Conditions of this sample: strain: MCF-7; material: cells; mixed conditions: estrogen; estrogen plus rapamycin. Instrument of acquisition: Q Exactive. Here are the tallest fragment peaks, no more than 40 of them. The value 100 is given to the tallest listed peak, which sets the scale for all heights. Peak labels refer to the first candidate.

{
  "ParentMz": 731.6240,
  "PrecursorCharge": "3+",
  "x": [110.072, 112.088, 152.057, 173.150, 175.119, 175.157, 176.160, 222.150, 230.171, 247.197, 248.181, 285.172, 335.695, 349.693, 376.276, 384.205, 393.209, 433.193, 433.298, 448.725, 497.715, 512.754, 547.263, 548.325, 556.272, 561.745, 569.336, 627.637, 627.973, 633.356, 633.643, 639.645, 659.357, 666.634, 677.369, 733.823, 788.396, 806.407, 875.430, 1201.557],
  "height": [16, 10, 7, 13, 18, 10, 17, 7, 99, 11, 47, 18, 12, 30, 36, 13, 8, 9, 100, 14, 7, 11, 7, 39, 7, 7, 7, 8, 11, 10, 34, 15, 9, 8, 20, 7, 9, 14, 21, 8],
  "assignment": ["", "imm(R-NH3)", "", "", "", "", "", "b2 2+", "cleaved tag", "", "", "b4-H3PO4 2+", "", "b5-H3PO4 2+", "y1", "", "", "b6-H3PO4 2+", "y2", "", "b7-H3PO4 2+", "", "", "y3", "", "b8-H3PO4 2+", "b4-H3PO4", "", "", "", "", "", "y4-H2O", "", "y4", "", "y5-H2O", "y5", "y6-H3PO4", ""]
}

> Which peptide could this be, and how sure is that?
1. [+229.1629]-GRGS[+79.9663]ES[+79.9663]EQS[+79.9663]EEDGK[+229.1629] - confident, 99%